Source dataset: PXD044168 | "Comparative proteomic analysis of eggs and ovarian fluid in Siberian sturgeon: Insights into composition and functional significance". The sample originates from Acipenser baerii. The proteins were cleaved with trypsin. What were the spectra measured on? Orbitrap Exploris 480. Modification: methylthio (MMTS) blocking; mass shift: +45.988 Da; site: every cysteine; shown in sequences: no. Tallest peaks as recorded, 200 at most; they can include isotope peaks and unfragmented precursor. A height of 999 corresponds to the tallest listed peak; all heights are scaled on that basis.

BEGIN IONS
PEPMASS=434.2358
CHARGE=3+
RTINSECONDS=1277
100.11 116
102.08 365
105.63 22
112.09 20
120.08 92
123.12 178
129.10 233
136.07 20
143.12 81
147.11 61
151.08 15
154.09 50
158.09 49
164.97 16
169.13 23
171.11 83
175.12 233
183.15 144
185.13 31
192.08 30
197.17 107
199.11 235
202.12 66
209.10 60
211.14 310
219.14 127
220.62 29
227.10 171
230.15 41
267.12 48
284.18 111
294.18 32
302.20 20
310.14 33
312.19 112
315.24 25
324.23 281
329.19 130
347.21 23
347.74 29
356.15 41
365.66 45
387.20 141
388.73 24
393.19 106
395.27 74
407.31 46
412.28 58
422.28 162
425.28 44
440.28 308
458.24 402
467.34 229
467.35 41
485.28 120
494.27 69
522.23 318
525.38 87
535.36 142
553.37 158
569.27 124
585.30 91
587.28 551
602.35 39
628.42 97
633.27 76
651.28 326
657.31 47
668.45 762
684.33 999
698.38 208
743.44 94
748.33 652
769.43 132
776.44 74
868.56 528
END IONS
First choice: KTPLLPEEAM(+15.99)R
ID confidence: 99%
Alternatives: none
Mods: oxidation on M10; Chemical formula: C56H97N15O18S; Calculated mass: 1299.6857 Da; Bond coverage: 6 of 10; Source protein: Vitellogenin (EOD39_13742, A0A662YPA3); Position in protein: 866-876
Peak labels:
* 112.09 = R-NH3 immonium
* 158.09 = y_1-NH3
* 175.12 = y_1
* 230.15 = b_2
* 294.18 = internal-TPL-H2O
* 312.19 = internal-TPL
* 324.23 = internal-PLL
* 329.19 = y_3-CH4SO
* 356.15 = internal-PEE
* 365.66 = y_6-H2O++
* 393.19 = y_3
* 422.28 = b_4-H2O
* 458.24 = y_4-CH4SO
* 522.23 = y_4
* 525.38 = a_5
* 535.36 = b_5-H2O
* 553.37 = b_5
* 633.27 = y_5-H2O
* 651.28 = y_5
* 684.33 = y_6-CH4SO
* 748.33 = y_6